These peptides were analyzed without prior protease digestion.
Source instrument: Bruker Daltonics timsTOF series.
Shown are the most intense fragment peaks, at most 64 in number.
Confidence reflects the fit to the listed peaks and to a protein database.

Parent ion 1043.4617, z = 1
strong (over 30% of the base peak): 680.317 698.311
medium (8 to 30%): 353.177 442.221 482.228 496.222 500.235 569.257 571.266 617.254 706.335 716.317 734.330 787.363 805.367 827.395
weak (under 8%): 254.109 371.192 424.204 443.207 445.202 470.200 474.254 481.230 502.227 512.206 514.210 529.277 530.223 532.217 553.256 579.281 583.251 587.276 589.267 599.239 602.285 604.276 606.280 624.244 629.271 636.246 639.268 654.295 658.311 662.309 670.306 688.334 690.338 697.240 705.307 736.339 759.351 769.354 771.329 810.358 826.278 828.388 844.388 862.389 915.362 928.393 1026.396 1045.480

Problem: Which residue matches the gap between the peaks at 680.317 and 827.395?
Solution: Gap of 147.078 observed, consistent with residue mass 147.068 for phenylalanine (F).

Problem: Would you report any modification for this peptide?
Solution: No reportable modification.

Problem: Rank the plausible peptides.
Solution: ESFPSSVAGY
Probability: 99%
Could also be: none in contention

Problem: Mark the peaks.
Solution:
680.317 → y7+
827.395 → y8+ +F
734.330 → b7+
805.367 → b8+ +A
862.389 → b9+ +G
662.309 → y7-H2O+
530.223 → b5-H2O+
617.254 → b6-H2O+
716.317 → b7-H2O+
787.363 → b8-H2O+
844.388 → b9-H2O+
706.335 → a7+
371.192 → int. PSSV
442.221 → int. PSSVA
828.388 → y8+ isotope

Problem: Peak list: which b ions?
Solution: b7, b8 and b9.